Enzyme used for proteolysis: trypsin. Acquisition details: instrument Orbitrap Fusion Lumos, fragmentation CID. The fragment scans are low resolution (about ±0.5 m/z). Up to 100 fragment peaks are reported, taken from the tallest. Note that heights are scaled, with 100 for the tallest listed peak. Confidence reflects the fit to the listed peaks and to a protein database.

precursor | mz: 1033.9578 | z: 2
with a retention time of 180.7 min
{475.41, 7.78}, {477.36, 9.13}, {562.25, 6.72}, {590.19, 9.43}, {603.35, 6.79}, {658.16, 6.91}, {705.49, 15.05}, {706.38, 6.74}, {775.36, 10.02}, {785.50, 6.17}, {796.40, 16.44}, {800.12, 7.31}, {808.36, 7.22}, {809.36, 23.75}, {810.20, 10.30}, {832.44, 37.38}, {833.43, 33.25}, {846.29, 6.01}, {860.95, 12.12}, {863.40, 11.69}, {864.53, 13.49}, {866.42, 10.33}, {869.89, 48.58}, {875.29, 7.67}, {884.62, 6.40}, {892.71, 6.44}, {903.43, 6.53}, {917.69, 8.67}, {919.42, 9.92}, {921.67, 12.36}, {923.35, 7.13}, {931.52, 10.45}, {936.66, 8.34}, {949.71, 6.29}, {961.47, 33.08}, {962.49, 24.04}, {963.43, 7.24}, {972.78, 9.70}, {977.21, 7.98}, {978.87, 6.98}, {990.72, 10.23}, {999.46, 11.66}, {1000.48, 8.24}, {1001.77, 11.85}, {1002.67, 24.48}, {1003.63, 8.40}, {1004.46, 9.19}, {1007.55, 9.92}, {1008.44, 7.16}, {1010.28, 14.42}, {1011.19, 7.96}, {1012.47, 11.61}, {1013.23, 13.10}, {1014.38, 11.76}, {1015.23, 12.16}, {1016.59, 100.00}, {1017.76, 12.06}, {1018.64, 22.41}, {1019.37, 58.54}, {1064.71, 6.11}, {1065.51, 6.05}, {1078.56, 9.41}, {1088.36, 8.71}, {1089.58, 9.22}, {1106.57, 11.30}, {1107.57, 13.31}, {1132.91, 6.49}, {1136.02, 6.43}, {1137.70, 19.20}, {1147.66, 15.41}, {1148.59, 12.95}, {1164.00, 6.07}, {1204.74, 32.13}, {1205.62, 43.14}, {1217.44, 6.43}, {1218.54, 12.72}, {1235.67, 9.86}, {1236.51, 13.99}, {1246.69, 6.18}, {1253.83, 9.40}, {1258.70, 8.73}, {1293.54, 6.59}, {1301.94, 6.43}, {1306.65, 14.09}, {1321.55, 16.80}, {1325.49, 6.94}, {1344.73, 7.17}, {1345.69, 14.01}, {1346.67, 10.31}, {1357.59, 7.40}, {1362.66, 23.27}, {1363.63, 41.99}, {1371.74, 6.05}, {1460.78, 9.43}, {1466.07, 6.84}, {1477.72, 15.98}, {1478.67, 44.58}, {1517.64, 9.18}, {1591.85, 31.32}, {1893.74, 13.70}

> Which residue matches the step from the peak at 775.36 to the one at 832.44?
The gap amounts to 57.08; the matching residue is glycine (G) at residue mass 57.02.

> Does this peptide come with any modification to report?
No modifications to list.

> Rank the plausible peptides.
DDVFLDGTGWEGGDEWIR [99%]

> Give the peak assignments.
477.36 b4; 562.25 a5; 603.35 y4; 705.49 b6; 706.38 b6 M+1; 775.36 y6; 832.44 y7; 863.40 b8; 869.89 y15^2; 903.43 b9-17; 961.47 y8; 962.49 y8 M+1; 1078.56 a10; 1106.57 b10; 1147.66 y9; 1148.59 y9 M+1; 1204.74 y10; 1217.44 b11-18; 1235.67 b11; 1344.73 y12-18; 1345.69 y12-17; 1346.67 y12-17 M+1; 1362.66 y12; 1477.72 y13

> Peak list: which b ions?
b4, b6, b8, b10 and b11.

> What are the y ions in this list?
y4, y6, y7, y8, y9, y10, y12, y13 and y15.

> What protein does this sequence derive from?
Late secretory pathway protein AVL9 homolog (AVL9, Q8NBF6), residues 489 to 506.

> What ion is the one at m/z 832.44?
The signal at m/z 832.44 is annotated y7: the last 7 residues (GGDEWIR), charge 1+.